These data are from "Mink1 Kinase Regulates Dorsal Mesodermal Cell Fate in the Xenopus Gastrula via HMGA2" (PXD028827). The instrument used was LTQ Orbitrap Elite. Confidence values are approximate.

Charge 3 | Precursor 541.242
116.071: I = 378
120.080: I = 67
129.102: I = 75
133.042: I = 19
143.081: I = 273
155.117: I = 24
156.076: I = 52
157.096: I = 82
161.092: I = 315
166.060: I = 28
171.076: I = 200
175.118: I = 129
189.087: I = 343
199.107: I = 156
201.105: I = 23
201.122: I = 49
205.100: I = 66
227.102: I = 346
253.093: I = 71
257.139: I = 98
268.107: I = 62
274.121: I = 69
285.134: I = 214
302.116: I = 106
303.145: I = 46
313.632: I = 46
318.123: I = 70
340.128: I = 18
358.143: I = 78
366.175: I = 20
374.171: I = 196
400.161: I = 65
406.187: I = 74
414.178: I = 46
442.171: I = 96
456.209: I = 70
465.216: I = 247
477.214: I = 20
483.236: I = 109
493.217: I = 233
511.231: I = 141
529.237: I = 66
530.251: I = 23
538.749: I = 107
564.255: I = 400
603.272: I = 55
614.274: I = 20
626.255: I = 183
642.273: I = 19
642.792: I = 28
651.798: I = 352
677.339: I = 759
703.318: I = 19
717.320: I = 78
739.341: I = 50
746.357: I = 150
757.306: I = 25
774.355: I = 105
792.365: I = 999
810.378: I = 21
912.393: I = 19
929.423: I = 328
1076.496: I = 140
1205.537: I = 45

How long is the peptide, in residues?
The peptide has 14 residues.

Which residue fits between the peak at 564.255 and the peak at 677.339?
The peaks are 113.084 apart, matching leucine or isoleucine (L/I) with residue mass 113.084.

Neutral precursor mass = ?
A neutral mass of 1620.704 Da follows from (m/z − 1.00728) × 3.

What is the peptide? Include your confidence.
STMPEFHN[+0.9840]LASAC[+57.0215]R
How sure: firm, 99%

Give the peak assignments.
[(120.080, "immonium F"), (133.042, "immonium C(cam)"), (161.092, "a2"), (171.076, "b2-H2O"), (175.118, "y1"), (189.087, "b2"), (199.107, "PE-CO internal"), (227.102, "PE internal"), (253.093, "HN[+0.9840] internal"), (257.139, "FH-CO internal"), (274.121, "y5-NH3++"), (285.134, "FH internal"), (302.116, "b3-H2O"), (318.123, "y2-NH3"), (340.128, "MPE-H2O internal"), (358.143, "MPE internal"), (366.175, "HN[+0.9840]L internal"), (374.171, "PEF internal"), (400.161, "FHN[+0.9840] internal"), (406.187, "y3"), (414.178, "EFH internal"), (456.209, "y8-H2O++"), (465.216, "y8++"), (493.217, "y4"), (511.231, "PEFH internal"), (538.749, "y9++"), (564.255, "y5"), (603.272, "y10++"), (626.255, "PEFHN[+0.9840] internal"), (642.792, "y11-H2O++"), (651.798, "y11++"), (677.339, "y6"), (717.320, "y12++"), (739.341, "PEFHN[+0.9840]L internal"), (774.355, "y7-H2O"), (792.365, "y7"), (912.393, "y8-NH3"), (929.423, "y8"), (1076.496, "y9"), (1205.537, "y10")]

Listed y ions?
y1, y3, y4, y5, y6, y7, y8, y9, y10, y11 and y12.

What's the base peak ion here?
What appears at m/z 792.365 is y7, namely the last 7 residues (NLASACR), charge 1+.

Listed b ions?
b2.